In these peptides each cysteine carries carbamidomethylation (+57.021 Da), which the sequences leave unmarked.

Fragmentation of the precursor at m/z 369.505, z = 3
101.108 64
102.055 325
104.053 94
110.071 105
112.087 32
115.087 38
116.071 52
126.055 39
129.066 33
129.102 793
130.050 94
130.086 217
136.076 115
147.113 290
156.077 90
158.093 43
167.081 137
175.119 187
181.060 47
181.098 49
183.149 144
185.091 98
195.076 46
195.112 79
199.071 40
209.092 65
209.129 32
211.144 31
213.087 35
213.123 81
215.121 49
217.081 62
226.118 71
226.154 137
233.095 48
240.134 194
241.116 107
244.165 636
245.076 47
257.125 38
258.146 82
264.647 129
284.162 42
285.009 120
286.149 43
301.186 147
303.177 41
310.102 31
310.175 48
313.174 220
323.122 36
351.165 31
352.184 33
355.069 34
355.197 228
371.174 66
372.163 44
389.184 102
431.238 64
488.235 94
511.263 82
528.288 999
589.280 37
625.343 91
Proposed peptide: KEMETDEPK
Conf.: very strong
Calculated monoisotopic mass: 1105.4961 Da
Cleavages seen: 6 of 8
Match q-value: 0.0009
Protein match: Heat shock protein 83 (Hsp83, P02828)
Location: 234-242
Order taken from the database: K1-E2, D6-E7
Annotated peaks:
147.113 y1+
244.165 y2+
488.235 y4+
589.280 y5+
258.146 b2+
389.184 b3+
129.102 y1-H2O+
130.086 y1-NH3+
226.154 y2-H2O+
355.197 y3-H2O+
240.134 b2-H2O+
241.116 b2-NH3+
371.174 b3-H2O+
372.163 b3-NH3+
101.108 a1+
102.055 imm(E)
104.053 imm(M)

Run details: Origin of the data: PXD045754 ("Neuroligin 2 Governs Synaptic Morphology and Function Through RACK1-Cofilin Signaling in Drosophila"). In terms of species, the sample is from Drosophila melanogaster. Sample conditions: extract: affinity pull-down. Proteins were digested with trypsin. Acquisition: HCD on Q Exactive.